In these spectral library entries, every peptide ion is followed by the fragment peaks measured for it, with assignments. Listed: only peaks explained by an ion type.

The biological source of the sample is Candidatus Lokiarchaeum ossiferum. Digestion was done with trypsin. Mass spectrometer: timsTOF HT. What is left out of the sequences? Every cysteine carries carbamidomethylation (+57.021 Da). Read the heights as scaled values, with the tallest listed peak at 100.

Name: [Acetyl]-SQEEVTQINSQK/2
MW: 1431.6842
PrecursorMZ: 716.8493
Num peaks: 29
258.104 32 b2
330.167 5 int(EVT)
362.204 5 y3
369.140 13 b3-H2O
370.124 24 b3-NH3
387.151 7 b3
458.226 9 int(EVTQ)
459.223 6 y4-NH3
476.251 51 y4
499.163 5 b4-NH3
516.191 55 b4
589.330 39 y5
597.247 7 b5-H2O
615.261 27 b5
643.322 8 y11-H2O++
698.292 13 b6-H2O
700.359 8 y6-NH3
707.843 14 p-H2O++
800.423 5 y7-H2O
801.405 5 y7-NH3
818.437 100 y7
900.486 5 y8-NH3
917.504 84 y8
957.451 4 b8
1028.547 8 y9-H2O
1029.512 5 y9-NH3
1046.540 16 y9
1047.551 20 y9 13C
1175.586 23 y10
Chance of being right: 0.99

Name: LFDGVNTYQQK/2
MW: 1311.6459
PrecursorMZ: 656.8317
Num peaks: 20
233.160 10 a2
272.121 7 int(DGV)
275.172 11 y2
348.192 7 a3
376.181 10 b3
385.217 6 y3-H2O
433.205 6 b4
532.274 8 b5
600.291 22 y10++
646.314 9 b6
648.310 6 p-NH3++
649.326 11 y5-H2O
667.335 16 y5
729.367 8 b7-H2O
763.369 6 y6-H2O
764.359 14 y6-NH3
781.384 100 y6
937.471 27 y8
1052.505 97 y9
1199.561 14 y10
Chance of being right: 0.99

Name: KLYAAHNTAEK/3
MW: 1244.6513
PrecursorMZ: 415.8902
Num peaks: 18
342.693 28 b6++
347.192 100 y3
385.691 32 y7++
388.220 26 b3-NH3
410.218 44 p-NH3+++
421.211 95 y8++
448.239 34 y4
545.251 41 y5-NH3
547.328 49 b5
550.288 27 b10++
559.285 25 y10++
559.783 26 y10++ 13C
562.274 38 y5
684.380 39 b6
699.338 73 y6
770.387 30 y7
841.406 31 y8
1004.464 27 y9
Chance of being right: 0.99

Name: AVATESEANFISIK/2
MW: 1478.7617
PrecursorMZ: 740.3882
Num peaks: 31
242.147 10 b3
343.194 21 b4
347.227 27 y3
389.168 5 int(ATES)
454.231 21 b5-H2O
460.310 10 y4
472.240 23 b5
541.266 4 b6-H2O
560.783 8 y10-NH3++
607.379 12 y5
619.817 10 y11++
646.330 11 y12-H2O++
646.832 15 y12-NH3++
655.330 6 y12++
670.300 8 b7-H2O
695.861 5 y13-H2O++
721.424 43 y6
731.383 29 p-H2O++
731.871 22 p-NH3++
759.351 10 b8
792.461 46 y7
921.506 35 y8
1002.439 4 b10-H2O
1003.436 5 b10-NH3
1008.535 100 y9
1020.466 8 b10
1120.566 6 y10-NH3
1137.578 43 y10
1238.627 49 y11
1292.628 7 y12-NH3
1309.658 31 y12
Chance of being right: 0.99